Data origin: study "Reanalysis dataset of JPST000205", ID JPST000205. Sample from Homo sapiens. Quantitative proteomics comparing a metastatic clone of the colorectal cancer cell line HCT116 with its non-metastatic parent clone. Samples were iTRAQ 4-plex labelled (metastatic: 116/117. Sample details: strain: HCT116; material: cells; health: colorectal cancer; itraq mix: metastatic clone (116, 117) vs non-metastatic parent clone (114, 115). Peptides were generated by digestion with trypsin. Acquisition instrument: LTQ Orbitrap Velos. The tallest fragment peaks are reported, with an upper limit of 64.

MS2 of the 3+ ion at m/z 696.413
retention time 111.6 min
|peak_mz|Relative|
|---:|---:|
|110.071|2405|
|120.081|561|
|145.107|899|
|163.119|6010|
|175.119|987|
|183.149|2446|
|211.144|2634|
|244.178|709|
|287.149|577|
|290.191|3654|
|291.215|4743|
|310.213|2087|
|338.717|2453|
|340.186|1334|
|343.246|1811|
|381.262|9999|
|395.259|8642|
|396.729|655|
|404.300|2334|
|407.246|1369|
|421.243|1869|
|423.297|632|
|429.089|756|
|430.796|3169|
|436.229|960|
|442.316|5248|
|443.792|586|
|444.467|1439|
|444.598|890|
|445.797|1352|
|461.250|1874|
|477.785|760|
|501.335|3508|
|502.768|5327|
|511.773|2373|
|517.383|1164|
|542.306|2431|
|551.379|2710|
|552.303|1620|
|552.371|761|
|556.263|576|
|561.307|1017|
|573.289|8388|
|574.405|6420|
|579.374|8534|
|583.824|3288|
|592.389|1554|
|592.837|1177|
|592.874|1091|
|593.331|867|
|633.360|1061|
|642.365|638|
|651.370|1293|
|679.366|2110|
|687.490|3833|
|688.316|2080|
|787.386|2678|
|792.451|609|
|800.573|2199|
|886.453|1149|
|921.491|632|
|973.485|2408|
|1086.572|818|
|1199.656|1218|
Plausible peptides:
1. [iTRAQ4plex]-VVVHPLVLLSVVDHFNR - firm, 99%
Modifications: an iTRAQ 4-plex tag on the N-terminus
Elemental formula: C95[13C]3H159N26[15N]O23
Theoretical neutral mass: 2086.2173 Da
Bond coverage: 15 of 16
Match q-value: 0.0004
Source protein: 26S proteasome non-ATPase regulatory subunit 7 (PSMD7, P51665)
Protein's organism: Homo sapiens
Observed mass: 2086.217 Da
Fragment ions: imm(H) = 110.07 | imm(F) = 120.08 | y1 = 175.12 | internal-PL-CO = 183.15 | internal-PL = 211.14 | b1 = 244.18 | y4 2+ = 287.15 | b4 2+ = 290.19 | internal-PLV = 310.21 | b5 2+ = 338.72 | b2 = 343.25 | b6 2+ = 395.26 | internal-PLVL = 423.30 | y3 = 436.23 | b3 = 442.32 | b8 2+ = 501.34 | a4 = 551.38 | y4-NH3 = 556.26 | y4 = 573.29 | b4 = 579.37 | b10-H2O 2+ = 592.39 | y5 = 688.32 | y6 = 787.39 | y7 = 886.45 | y8 = 973.49 | y9 = 1086.57 | y10 = 1199.66